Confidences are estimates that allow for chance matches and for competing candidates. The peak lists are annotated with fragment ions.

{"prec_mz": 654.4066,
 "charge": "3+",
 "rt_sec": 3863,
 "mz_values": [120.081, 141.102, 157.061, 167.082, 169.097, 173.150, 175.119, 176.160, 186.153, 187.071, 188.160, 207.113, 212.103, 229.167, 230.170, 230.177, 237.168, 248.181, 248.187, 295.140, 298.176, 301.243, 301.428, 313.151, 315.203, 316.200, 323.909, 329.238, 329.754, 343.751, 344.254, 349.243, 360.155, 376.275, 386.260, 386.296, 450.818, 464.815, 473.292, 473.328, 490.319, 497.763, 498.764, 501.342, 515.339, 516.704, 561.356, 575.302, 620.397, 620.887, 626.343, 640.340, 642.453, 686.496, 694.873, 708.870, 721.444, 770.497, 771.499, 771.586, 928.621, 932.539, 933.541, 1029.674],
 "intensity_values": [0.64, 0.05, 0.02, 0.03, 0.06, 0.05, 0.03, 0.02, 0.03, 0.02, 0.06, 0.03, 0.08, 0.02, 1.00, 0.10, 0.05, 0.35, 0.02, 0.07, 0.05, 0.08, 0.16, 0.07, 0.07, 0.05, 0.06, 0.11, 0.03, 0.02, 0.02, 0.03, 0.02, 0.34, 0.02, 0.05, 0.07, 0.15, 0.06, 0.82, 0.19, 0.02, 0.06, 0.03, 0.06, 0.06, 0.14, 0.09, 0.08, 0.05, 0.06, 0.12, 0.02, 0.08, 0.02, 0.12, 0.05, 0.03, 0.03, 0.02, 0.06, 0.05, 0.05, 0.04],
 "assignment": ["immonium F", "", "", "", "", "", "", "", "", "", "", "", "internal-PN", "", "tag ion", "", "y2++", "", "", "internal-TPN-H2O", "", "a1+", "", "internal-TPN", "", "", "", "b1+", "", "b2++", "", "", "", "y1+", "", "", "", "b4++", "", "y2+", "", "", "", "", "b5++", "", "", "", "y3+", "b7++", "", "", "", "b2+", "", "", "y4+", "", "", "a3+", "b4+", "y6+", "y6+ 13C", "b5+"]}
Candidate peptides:
1) [TMT6plex]-VK[TMT6plex]LETPNTFPK[TMT6plex] (prob. 99%)
PTMs: a TMT 6/10/11-plex tag on the N-terminus, a TMT 6/10/11-plex tag on K2 and a TMT 6/10/11-plex tag on K11; Molecular formula: C83[13C]12H156N17[15N]3O23; Calculated mass: 1960.1966 Da; Protein match: Nucleolar and coiled-body phosphoprotein 1 (Nolc1, E9Q5C9); Order not shown by the fragments: L3-E4, P6-N7

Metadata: Sample origin: Mus musculus. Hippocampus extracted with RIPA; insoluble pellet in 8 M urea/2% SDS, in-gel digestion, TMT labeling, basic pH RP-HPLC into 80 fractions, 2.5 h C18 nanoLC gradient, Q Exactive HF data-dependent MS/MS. Proteolysis: trypsin. Fragmentation by HCD; spectra measured on Q Exactive HF.